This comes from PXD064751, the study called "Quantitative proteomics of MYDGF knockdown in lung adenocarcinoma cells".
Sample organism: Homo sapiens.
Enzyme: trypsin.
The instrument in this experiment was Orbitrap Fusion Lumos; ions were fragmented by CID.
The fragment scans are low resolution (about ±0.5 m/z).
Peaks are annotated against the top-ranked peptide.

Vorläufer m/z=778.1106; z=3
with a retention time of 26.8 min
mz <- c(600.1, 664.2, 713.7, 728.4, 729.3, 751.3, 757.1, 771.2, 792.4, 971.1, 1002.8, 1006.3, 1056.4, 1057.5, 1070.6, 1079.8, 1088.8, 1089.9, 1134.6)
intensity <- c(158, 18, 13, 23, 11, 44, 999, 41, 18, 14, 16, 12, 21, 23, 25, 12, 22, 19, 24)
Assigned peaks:
b7(2+): 600.1
b10(2+): 771.2
b15-H2O(2+): 1070.6
y9: 1134.6
Best match: (tmt)-VVLNK(tmt)ADQVDTQQLM(ox)R [probable]
Modifications: a TMT 6/10/11-plex tag on the N-terminus, a TMT 6/10/11-plex tag on K5 and oxidation on M15; Formula: C94[13C]8H176N26[15N]2O31S; Theoretical neutral mass: 2331.2986 Da; Share of listed intensity explained: 16%; Bond coverage: 2 of 15; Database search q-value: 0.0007; Source protein: EH domain-containing protein 4 (EHD4, Q9H223); Residues: 219-234; Species: Homo sapiens; Order not fixed by the main ion series: V1-D7, Q8-D10, T11-R16